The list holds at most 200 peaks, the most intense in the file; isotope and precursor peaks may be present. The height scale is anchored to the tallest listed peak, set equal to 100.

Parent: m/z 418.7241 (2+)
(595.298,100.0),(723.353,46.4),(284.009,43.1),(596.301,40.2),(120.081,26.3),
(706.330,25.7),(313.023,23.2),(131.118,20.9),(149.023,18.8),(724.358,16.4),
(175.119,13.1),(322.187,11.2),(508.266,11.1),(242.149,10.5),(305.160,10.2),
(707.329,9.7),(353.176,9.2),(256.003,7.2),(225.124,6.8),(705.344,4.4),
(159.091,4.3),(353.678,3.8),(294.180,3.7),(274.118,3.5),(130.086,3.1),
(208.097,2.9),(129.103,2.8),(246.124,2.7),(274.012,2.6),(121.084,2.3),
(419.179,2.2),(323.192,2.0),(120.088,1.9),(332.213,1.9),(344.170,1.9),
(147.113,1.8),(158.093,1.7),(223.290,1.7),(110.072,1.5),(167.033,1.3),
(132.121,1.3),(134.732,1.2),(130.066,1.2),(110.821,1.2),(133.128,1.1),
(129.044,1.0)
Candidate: IQSWFR
Match probability: 0.50
Competing matches: LQSWFR - 0.50
Mass alone cannot separate the I and L versions.
Annotated peaks for the leading candidate:
- 120.081: imm(F)
- 121.084: imm(F) isotope
- 158.093: y1-NH3
- 159.091: imm(W)
- 175.119: y1
- 225.124: b2-NH3
- 242.149: b2
- 246.124: int(SW-CO)
- 274.118: int(SW)
- 305.160: y2-NH3
- 322.187: y2
- 323.192: y2 isotope
- 353.176: y5-H2O^2+
- 353.678: y5-H2O^2+ isotope
- 508.266: y3
- 595.298: y4
- 596.301: y4 isotope
- 705.344: y5-H2O
- 706.330: y5-NH3
- 707.329: y5-NH3 isotope
- 723.353: y5
- 724.358: y5 isotope

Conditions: Sample organism: Homo sapiens. Digest: trypsin. Precursors were fragmented using HCD.